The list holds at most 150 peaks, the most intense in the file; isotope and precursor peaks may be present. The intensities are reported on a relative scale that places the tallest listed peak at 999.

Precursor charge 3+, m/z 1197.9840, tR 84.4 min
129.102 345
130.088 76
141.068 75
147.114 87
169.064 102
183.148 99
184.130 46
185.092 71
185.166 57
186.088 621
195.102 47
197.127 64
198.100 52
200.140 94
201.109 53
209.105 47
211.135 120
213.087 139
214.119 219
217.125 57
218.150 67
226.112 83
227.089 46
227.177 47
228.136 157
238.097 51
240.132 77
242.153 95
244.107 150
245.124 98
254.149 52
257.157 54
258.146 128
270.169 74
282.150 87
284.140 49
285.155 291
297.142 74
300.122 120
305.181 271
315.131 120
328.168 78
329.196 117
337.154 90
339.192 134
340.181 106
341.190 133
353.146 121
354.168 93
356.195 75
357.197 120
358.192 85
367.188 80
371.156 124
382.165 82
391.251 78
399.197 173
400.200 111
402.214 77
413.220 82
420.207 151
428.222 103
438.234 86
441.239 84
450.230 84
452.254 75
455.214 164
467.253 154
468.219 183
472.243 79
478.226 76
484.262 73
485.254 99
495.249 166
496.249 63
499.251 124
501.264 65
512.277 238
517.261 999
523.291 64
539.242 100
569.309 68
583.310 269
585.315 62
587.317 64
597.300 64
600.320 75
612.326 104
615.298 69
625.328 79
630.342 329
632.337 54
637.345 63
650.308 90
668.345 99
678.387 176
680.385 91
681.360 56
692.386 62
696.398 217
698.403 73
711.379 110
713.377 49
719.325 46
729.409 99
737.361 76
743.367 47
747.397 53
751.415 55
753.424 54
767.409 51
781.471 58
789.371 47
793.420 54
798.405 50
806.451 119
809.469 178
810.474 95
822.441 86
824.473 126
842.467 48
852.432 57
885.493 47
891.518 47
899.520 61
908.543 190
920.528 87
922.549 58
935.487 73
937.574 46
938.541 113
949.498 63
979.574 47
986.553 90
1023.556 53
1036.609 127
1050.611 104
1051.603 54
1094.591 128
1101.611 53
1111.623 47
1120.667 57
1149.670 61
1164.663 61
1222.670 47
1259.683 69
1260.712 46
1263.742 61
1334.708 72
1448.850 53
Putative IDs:
#1 ANVNIKPLEDKILVQINEAETTTASGLVIPDSAK [0.90]
Monoisotopic mass: 3590.9407 Da; Mass error: -2.9 ppm; Intensity explained: 39%; Protein: Co-chaperonin GroES (groES, Q8NSS1); Location: 2-35; Precursor neutral mass: 3590.930 Da
Assignments:
517.261,y5
186.088,b2
129.102,y1-H2O
630.342,y6
285.155,b3
305.181,y3
583.310,int. PLEDK
512.277,b5
399.197,b4
495.249,b5-NH3
455.214,int. PLED
420.207,y4
1094.591,b10
258.146,int. SGL
824.473,y8-H2O
499.251,y5-H2O
371.156,int. PDSA
315.131,int. NEA
612.326,y6-H2O
729.409,y7
200.140,y2-H2O
986.553,y10
147.114,y1
382.165,b4-NH3
240.132,int. SGL-H2O
130.088,y1-NH3
356.195,int. QIN
1259.683,y13
218.150,y2
496.249,b5-NH3 isotope
899.520,y9
257.157,a3
1448.850,b13
979.574,b9
1222.670,b11

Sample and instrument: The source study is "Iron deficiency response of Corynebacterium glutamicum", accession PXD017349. The sample under study is from Corynebacterium glutamicum ATCC 13032. Conditions of this sample: strain: ATCC 13032; genotype: wild type; material: cells; medium: glucose minimal medium; time: late exponential phase; treatment: regular iron; dose: 36 µM iron. Cleaved with trypsin. The mass spectrometer was TripleTOF 6600.